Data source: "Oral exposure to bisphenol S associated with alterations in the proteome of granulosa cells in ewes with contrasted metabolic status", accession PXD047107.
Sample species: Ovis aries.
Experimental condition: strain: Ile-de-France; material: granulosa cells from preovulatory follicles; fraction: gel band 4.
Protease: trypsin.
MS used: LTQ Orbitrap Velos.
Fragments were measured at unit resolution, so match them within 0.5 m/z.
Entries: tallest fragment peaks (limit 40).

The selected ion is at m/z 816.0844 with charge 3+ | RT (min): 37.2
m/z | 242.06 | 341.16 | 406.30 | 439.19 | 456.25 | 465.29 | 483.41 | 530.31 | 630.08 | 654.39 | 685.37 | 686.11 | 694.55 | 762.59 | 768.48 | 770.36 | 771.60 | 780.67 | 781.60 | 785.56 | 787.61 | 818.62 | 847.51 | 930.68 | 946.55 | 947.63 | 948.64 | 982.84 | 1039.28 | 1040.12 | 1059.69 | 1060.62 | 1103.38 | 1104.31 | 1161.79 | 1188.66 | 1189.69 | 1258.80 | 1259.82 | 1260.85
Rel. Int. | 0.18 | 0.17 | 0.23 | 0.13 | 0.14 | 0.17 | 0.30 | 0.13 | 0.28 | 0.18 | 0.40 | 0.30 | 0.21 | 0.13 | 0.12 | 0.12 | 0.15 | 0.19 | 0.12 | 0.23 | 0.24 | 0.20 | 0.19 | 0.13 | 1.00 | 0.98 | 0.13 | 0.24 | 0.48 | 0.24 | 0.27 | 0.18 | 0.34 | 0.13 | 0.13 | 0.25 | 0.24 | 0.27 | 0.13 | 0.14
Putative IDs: {"[+57.0215]-AIKISYNPDEPSKPSNIESATK": 0.30, "AIK[+57.0215]ISYNPDEPSKPSNIESATK": 0.05, "none of these": 0.65}
Too few site-determining ions to place the modification firmly.
Observed mass: 2445.231 Da
Peak assignments (first sequence): 946.55 = y9, 1039.28 = y19++, 685.37 = y13-H2O++, 1103.38 = y20++, 483.41 = b4, 630.08 = y12++, 1258.80 = y12, 1059.69 = b9, 1188.66 = b10, 982.84 = y18++, 406.30 = y4, 694.55 = y13++, 847.51 = b7, 1060.62 = b9 M+1, 1161.79 = y11, 762.59 = y7, 1259.82 = y12 M+1, 530.31 = b9++